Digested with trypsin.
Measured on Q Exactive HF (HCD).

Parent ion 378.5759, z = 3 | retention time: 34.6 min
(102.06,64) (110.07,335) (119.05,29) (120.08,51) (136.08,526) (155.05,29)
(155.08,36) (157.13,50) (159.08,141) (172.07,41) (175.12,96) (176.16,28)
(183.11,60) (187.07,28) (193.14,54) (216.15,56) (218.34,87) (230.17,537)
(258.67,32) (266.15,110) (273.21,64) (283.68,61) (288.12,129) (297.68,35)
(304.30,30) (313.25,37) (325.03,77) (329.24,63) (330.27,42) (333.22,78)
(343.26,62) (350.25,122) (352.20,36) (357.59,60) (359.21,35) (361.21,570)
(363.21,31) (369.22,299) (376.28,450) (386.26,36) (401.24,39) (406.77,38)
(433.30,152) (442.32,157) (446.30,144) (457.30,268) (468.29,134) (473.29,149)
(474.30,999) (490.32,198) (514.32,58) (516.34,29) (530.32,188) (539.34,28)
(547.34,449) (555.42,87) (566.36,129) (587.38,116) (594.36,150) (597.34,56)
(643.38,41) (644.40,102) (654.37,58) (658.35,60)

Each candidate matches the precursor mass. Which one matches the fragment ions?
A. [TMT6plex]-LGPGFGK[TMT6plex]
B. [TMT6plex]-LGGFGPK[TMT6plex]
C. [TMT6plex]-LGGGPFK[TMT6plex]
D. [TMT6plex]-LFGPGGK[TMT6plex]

Pick D, [TMT6plex]-LFGPGGK[TMT6plex].

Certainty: high
Marked peaks: {"imm(F)": 120.08, "cleaved tag": 230.17, "b1": 343.26, "y1": 376.28, "y2": 433.30, "y3-NH3": 473.29, "b2": 490.32, "b3": 547.34, "y4": 587.38, "b4": 644.40}